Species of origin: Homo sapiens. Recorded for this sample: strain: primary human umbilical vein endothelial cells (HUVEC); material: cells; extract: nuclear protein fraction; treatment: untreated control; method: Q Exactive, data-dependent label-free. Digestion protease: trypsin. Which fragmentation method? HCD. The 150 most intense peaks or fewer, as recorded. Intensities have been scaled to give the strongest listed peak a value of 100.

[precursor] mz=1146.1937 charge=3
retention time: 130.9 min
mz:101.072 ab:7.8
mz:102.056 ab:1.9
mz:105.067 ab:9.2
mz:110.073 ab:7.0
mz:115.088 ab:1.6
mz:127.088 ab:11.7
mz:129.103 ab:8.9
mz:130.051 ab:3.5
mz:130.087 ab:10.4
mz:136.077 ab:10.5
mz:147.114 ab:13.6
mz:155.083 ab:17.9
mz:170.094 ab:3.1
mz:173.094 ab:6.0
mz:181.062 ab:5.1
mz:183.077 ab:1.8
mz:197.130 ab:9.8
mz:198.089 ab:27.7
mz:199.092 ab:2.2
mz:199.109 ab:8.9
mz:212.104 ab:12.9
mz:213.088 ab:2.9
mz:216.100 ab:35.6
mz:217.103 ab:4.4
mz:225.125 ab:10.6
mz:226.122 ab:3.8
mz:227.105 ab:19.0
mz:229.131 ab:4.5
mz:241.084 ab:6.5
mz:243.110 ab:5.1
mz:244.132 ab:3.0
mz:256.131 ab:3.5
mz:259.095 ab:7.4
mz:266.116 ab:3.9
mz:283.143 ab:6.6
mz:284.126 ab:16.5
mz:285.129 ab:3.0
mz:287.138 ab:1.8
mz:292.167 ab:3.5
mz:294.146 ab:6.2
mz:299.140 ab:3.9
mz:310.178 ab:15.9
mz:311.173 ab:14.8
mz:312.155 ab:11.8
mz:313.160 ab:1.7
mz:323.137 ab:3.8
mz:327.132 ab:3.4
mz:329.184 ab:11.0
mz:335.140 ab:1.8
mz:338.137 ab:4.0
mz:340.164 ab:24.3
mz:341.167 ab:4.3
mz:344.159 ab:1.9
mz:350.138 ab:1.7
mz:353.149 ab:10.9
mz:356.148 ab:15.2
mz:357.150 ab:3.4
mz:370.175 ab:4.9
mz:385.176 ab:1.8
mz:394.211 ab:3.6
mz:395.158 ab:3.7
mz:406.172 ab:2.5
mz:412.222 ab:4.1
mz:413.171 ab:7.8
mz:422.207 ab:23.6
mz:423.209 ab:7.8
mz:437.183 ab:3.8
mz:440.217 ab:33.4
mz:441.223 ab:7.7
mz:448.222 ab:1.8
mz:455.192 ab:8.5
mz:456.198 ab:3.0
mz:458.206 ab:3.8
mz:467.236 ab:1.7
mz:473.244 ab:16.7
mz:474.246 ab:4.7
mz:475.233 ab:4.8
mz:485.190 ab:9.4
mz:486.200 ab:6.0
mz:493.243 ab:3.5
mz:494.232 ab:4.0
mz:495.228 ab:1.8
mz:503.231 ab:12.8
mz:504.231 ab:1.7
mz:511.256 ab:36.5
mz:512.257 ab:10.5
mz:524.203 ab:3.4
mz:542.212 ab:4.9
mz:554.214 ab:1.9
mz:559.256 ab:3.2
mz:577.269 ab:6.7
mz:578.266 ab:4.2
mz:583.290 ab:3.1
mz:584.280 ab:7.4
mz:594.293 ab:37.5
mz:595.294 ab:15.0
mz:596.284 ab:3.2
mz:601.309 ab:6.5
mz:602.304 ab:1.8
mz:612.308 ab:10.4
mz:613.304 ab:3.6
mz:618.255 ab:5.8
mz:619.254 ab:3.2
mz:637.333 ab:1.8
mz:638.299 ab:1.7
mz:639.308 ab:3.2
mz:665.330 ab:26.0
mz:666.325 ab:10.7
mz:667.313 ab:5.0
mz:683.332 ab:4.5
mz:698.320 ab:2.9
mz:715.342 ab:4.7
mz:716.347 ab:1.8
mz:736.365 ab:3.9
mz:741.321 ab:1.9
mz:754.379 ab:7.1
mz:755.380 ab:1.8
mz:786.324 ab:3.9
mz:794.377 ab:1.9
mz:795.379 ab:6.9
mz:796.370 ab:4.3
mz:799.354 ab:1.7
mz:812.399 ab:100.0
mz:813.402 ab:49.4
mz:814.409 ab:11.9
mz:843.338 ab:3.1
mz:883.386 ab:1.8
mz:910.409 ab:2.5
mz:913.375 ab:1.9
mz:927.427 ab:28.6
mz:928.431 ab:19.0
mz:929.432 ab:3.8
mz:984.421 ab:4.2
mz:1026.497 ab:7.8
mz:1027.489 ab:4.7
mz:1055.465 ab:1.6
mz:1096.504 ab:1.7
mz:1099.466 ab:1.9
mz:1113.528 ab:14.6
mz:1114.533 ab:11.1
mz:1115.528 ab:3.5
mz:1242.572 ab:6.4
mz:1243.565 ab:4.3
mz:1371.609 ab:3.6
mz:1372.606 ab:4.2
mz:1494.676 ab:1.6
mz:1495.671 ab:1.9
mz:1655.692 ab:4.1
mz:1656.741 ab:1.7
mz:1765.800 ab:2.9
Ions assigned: a1 (101.07), imm(E) (102.06), imm(H) (110.07), GP-CO internal (127.09), y1-H2O (129.10), y1-NH3 (130.09), imm(Y) (136.08), y1 (147.11), GP internal (155.08), AT internal (173.09), SQ-H2O internal (198.09), SQ-H2O internal M+1 (199.09), PE-CO internal (199.11), PN internal (212.10), DP internal (213.09), SQ internal (216.10), SQ internal M+1 (217.10), b2-NH3 (225.13), ATA-H2O internal (226.12), PE internal (227.11), EE-H2O internal (241.08), NQ internal (243.11), ATA internal (244.13), EE internal (259.10), GPE-H2O internal (266.12), GPE internal (284.13), GPE internal M+1 (285.13), SQA internal (287.14), y2-H2O (292.17), y2 (310.18), b3-H2O (311.17), b3-NH3 (312.16), b3-NH3 M+1 (313.16), DPN internal (327.13), b3 (329.18), PEE-H2O internal (338.14), HTT internal (340.16), HTT internal M+1 (341.17), PEE internal (356.15), PEE internal M+1 (357.15), NQY internal (406.17), GPEE internal (413.17), b4-NH3 (440.22), b4-NH3 M+1 (441.22), QYY internal (455.19), QYY internal M+1 (456.20), y3 (473.24), y3 M+1 (474.25), PEEE internal (485.19), PNQY internal (503.23), PNQY internal M+1 (504.23), b5-NH3 (511.26), b5-NH3 M+1 (512.26), y4-H2O (583.29), y4-NH3 (584.28), b6-NH3 (612.31), y5-NH3 (698.32), y5 (715.34), y5 M+1 (716.35), b8-NH3 (754.38), b8-NH3 M+1 (755.38), y6-NH3 (795.38), y13++ (799.35), y6 (812.40), y6 M+1 (813.40), y6 M+2 (814.41), y7-NH3 (910.41), y7 (927.43), y7 M+1 (928.43), y7 M+2 (929.43), y8 (1026.50), y9-NH3 (1096.50), y9 (1113.53), y9 M+1 (1114.53), y9 M+2 (1115.53), y10 (1242.57), y10 M+1 (1243.57), y11 (1371.61), y11 M+1 (1372.61)
Potential peptides: {"QLSQATAAATNHTTDNGVGPEEESVDPNQYYK via the M+1 peak": "medium", "QLSQATAAATNHTTDN[+0.9840]GVGPEEESVDPNQYYK": "very low"}
Source protein: Lysine--tRNA ligase (KARS1, Q15046)
Observed mass: 3435.559 Da (M+1 peak)